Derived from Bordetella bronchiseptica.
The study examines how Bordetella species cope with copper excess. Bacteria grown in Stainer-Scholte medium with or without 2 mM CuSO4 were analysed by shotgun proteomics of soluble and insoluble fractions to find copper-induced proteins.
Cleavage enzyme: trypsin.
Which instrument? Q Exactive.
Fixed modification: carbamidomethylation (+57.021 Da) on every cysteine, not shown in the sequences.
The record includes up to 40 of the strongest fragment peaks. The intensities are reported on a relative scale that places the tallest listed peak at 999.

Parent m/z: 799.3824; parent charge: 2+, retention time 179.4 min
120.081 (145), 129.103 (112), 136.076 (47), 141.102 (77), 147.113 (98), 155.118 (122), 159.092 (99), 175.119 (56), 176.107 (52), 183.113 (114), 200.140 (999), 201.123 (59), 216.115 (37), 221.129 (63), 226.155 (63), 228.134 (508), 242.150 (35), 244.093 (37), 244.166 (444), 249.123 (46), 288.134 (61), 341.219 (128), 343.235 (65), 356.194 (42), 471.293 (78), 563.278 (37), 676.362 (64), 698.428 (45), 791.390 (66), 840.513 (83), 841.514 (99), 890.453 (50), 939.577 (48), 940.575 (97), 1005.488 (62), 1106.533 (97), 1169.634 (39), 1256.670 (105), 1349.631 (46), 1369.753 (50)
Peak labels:
imm F: 120.081
imm W: 159.092
y1: 175.119
a2: 221.129
b2: 249.123
b3-H2O: 288.134
y5: 563.278
y6: 676.362
y7: 791.390
y8: 890.453
y9: 1005.488
y10: 1106.533
y12: 1349.631
Interpretation: FTGWTDVDLTETGR
Match confidence: very strong
PTMs: none
Monoisotopic mass: 1596.7420 Da
Precursor mass error: +5.2 ppm
Backbone bonds with an ion: 8 of 13
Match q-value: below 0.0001
Observed mass: 1596.750 Da
Residues the ladder does not order: F1-T2, G3-W4, T10-G13